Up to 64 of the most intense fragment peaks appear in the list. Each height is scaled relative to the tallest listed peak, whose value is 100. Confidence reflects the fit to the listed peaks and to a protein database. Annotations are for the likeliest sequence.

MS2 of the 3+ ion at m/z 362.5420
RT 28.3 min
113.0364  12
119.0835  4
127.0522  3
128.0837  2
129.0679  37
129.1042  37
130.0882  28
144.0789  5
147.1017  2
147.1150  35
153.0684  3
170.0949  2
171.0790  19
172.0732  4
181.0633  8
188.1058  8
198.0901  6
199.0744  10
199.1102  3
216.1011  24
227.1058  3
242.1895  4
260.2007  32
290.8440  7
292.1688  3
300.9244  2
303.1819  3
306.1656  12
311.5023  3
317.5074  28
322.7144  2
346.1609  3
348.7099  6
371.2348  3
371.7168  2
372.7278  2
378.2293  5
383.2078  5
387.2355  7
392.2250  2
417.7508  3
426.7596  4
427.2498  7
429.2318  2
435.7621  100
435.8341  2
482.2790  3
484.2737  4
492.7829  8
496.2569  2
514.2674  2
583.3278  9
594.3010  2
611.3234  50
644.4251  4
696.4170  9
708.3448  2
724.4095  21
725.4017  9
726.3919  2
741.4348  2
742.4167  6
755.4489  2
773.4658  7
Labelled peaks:
- 147.1150: y1 +K
- 260.2007: y2 +L
- 322.7144: y5++ +RVE
- 773.4658: y6 +E
- 387.2355: y6++
- 435.7621: y7++ +P
- 290.8440: y7+++
- 492.7829: y8++ +N
- 216.1011: b2 +TN
- 129.1042: y1-H2O
- 130.0882: y1-NH3
- 242.1895: y2-H2O
- 371.2348: y3-H2O
- 755.4489: y6-H2O
- 378.2293: y6-H2O++
- 426.7596: y7-H2O++
- 427.2498: y7-NH3++
- 484.2737: y8-NH3++
- 198.0901: b2-H2O
- 199.0744: b2-NH3
- 188.1058: a2
- 199.1102: internal-PE-CO
- 227.1058: internal-PE
- 383.2078: internal-PER
- 482.2790: internal-PERV
- 514.2674: internal-ERVE
- 611.3234: internal-PERVE
- 724.4095: internal-PERVEL
Rank 1: TNPERVELK (99%)
Theoretical neutral mass: 1084.5877 Da; Bond coverage: 6 of 8; From protein: Large ribosomal subunit protein bL33 (rpmG, A0A1D2L7K7); Species: Brochothrix thermosphacta

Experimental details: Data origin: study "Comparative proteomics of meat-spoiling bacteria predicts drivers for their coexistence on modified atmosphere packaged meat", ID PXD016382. Conditions of this sample: material: bacterial cells; medium: meat simulation medium; time: exponential growth phase. Proteins were digested with trypsin. The measurements used Q Exactive HF-X as the mass spectrometer and HCD for fragmentation.